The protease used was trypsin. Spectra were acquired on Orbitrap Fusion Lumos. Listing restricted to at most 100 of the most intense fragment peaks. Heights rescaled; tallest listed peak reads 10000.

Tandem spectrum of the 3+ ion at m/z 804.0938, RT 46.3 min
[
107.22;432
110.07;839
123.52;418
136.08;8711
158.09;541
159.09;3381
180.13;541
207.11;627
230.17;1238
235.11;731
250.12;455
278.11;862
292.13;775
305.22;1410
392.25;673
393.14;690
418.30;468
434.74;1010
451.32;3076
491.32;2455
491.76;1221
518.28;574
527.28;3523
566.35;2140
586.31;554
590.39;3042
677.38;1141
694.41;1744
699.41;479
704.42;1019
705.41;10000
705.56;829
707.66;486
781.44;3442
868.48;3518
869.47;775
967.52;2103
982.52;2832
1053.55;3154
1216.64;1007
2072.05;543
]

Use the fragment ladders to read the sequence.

In neutral form, the 3+ precursor at m/z 804.0938 has a mass of 2409.260 Da.

From a start of water plus a proton (19.018), the y ions read from the C-terminal end:
y1 451.32: +432.30 = K(+304.21)
y2 566.35: +115.03 = D
y3 694.41: +128.06 = Q
y4 781.44: +87.03 = S
y5 967.52: +186.08 = W
Gap between the last y ion and the whole peptide (MH+): 1442.75 = residues left unassigned

b series | from N-terminus | start H+ (1.007):
b1 392.25: +391.24 = S with the terminal +304.21
b2 491.32: +99.07 = V
b3 590.39: +99.07 = V
b4 705.41: +115.02 = D
b5 868.48: +163.07 = Y
b6 982.52: +114.04 = N
b7 1053.55: +71.03 = A

From b 1053.55, y 967.52 and the neutral mass: 390.20 = residues left unassigned

So far the sequence reads [TMTpro]-SVVDYNA[gap 390.20]WSQDK[TMTpro], with masses in place of the unread parts.

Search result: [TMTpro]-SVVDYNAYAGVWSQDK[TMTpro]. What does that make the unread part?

YAGV weighs 390.190, for the gap of 390.20.
Its calculated mass is 2409.246 Da, and the precursor gives 2409.260.

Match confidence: confident
Fragment annotation: {"imm Y": 136.08, "imm W": 159.09, "internal AY-CO": 207.11, "internal AY": 235.11, "internal YN": 278.11, "internal YAG": 292.13, "intact tag": 305.22, "b1": 392.25, "internal DYN": 393.14, "y1": 451.32, "b2": 491.32, "y2": 566.35, "b3": 590.39, "y3-NH3": 677.38, "y3": 694.41, "b4": 705.41, "y4": 781.44, "b5": 868.48, "y5": 967.52, "b6": 982.52, "b7": 1053.55, "b8": 1216.64}